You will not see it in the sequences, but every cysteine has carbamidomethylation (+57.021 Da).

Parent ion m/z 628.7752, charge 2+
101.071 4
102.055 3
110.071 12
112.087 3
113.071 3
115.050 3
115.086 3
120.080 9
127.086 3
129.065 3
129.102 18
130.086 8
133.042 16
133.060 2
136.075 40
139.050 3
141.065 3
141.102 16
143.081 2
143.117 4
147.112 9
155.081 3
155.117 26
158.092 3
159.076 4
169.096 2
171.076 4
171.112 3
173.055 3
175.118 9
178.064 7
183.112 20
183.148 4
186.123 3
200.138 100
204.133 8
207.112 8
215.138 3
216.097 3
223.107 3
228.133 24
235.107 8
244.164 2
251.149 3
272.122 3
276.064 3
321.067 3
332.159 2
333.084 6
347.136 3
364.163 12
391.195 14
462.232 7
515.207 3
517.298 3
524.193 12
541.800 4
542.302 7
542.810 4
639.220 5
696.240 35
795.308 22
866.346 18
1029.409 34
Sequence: NIYAVGDCCGK - 0.99
Modified residues: only the fixed ones | Molecular formula: C51H81N15O18S2 | Calculated mass: 1255.5325 Da | Cleavages seen: 9 of 10 | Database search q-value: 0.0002 | From protein: Glutathione reductase (Bma-gsr-1, A0A0K0J7H1) | Position in protein: 352-362 | Protein's organism: Brugia malayi | Residues whose order the peaks leave open: N1-I2
Annotation:
200.138 → a2+
136.075 → Imm-Y
696.240 → y6+
1029.409 → y9+
228.133 → b2+
795.308 → y7+
129.102 → y1-H2O+
866.346 → y8+
133.042 → Imm-C(cam)
391.195 → b3+
364.163 → y3+
524.193 → y4+
147.112 → y1+
207.112 → internal YA-CO
235.107 → internal YA
204.133 → y2+
130.086 → y1-NH3+
462.232 → b4+
333.084 → internal GDC
639.220 → y5+
143.117 → internal AV-CO
173.055 → internal GD
515.207 → y9++
272.122 → internal VGD
276.064 → internal DC
171.112 → internal AV
347.136 → y3-NH3+
186.123 → y2-H2O+
321.067 → internal CC

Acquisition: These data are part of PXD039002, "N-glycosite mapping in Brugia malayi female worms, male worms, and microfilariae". The sample was taken from Brugia malayi. Sample details: material: microfilariae; time: microfilariae; treatment: PNGase F deglycosylation in 18O water; extract: total tryptic peptides (no enrichment). Digestion was done with trypsin. Instrument: Q Exactive; fragmentation: HCD.